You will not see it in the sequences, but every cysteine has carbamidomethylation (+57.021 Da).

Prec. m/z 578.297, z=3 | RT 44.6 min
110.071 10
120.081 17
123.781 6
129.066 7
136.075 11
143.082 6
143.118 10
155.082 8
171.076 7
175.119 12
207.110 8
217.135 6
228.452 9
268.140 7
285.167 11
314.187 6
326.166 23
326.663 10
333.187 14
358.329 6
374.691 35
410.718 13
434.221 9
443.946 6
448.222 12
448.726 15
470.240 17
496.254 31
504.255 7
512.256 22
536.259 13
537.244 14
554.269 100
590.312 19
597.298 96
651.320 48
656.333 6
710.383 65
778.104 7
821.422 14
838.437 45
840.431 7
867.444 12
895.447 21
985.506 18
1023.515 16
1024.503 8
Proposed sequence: QRPGDPPFQITYTGR (99%)
Calculated monoisotopic mass: 1731.8693 Da
Fragment annotation: 120.081 = imm(F); 136.075 = imm(Y); 155.082 = internal PG; 175.119 = y1; 268.140 = b2-NH3; 285.167 = b2; 326.166 = b6++; 333.187 = y3; 374.691 = b7++; 410.718 = y7-H2O++; 448.222 = b8++; 470.240 = internal PPFQ; 496.254 = y4; 512.256 = b9++; 536.259 = b5-H2O; 537.244 = b5-NH3; 554.269 = b5; 590.312 = y10++; 597.298 = y5; 651.320 = b6; 710.383 = y6; 821.422 = y7-NH3; 838.437 = y7; 867.444 = a8; 895.447 = b8; 985.506 = y8; 1023.515 = b9

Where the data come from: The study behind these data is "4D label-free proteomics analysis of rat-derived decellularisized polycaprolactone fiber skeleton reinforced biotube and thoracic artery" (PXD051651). Sample organism: Rattus norvegicus. The sample: material: decellularized polycaprolactone fiber reinforced biotube. The protein sample was treated with trypsin for digestion. Acquired on Orbitrap Fusion with HCD.